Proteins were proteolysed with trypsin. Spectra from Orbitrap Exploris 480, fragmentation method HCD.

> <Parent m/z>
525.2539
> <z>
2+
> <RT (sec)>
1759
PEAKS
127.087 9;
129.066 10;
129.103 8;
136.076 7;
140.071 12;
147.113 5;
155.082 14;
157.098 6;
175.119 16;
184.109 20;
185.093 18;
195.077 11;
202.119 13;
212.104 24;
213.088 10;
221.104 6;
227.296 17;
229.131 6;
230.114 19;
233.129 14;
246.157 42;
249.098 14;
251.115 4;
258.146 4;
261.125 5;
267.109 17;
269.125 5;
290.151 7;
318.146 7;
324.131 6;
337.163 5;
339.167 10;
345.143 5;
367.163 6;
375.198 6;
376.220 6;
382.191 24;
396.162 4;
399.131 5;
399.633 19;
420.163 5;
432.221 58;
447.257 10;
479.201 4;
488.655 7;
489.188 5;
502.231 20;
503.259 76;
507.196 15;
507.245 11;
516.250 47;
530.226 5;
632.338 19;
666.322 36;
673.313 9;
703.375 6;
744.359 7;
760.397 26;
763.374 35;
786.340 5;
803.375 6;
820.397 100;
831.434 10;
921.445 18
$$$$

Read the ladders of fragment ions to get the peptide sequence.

The 2+ precursor at m/z 525.2539 corresponds to a neutral mass of 1048.493 Da.

y ladder, starting at 19.018 for water plus a proton, read from the C-terminus:
y1 175.119: +156.101 = R
y2 246.157: +71.038 = A
y3 375.198: +129.041 = E
y4 432.221: +57.023 = G
y5 503.259: +71.038 = A
y6 666.322: +163.063 = Y
y7 763.374: +97.052 = P
y8 820.397: +57.023 = G
y9 921.445: +101.048 = T
From the final y ion to the full peptide (MH+): 128.06 = Q

The peptide QTGPYAGEAR is the match, with a theoretical mass of 1048.494 Da.

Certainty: 99%
Explained peaks: 127.087: GP-CO internal | 129.066: AG internal | 136.076: immonium Y | 155.082: GP internal | 175.119: y1+ | 202.119: a2+ | 212.104: b2-H2O+ | 213.088: b2-NH3+ | 229.131: y2-NH3+ | 230.114: b2+ | 233.129: PY-CO internal | 246.157: y2+ | 261.125: PY internal | 269.125: b3-H2O+ | 318.146: GPY internal | 367.163: b4-NH3+ | 375.198: y3+ | 382.191: y7++ | 432.221: y4+ | 503.259: y5+ | 516.250: precursor-H2O++ | 530.226: b5-NH3+ | 666.322: y6+ | 763.374: y7+ | 786.340: b8-H2O+ | 803.375: y8-NH3+ | 820.397: y8+ | 921.445: y9+